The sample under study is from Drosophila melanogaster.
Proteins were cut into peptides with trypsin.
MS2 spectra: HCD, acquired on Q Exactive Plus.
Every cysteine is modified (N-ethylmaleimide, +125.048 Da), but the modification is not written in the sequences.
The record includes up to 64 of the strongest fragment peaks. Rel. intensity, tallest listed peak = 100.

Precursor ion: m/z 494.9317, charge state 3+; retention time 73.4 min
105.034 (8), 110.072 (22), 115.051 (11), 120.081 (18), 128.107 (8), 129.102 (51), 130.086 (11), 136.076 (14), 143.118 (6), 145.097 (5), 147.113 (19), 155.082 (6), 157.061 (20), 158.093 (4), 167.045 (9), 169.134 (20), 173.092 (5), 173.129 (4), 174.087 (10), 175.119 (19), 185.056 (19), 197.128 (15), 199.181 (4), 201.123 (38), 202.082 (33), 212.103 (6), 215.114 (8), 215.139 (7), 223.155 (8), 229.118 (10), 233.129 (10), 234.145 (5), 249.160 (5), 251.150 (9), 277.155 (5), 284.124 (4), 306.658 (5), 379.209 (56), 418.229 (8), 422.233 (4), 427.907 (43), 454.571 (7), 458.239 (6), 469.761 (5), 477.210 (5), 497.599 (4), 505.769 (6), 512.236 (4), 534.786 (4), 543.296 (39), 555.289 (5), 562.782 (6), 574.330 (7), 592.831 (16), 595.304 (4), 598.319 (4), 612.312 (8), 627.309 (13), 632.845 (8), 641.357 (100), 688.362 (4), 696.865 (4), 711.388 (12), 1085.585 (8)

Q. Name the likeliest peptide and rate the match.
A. SNPVFNLHRPSSK
ID confidence: 99%

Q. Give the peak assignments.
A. 110.072 immonium H; 120.081 immonium F; 129.102 y1-H2O; 130.086 y1-NH3; 147.113 y1; 169.134 int. PV-CO; 174.087 a2; 185.056 b2-NH3; 197.128 int. PV; 202.082 b2; 212.103 int. NP; 223.155 int. LH-CO; 234.145 y2; 251.150 int. LH; 418.229 y4; 427.907 y11^3; 458.239 int. NPVF; 469.761 y8^2; 534.786 y9-NH3^2; 543.296 y9^2; 574.330 y5; 592.831 y10^2; 632.845 y11-NH3^2; 641.357 y11^2; 711.388 y6; 1085.585 y9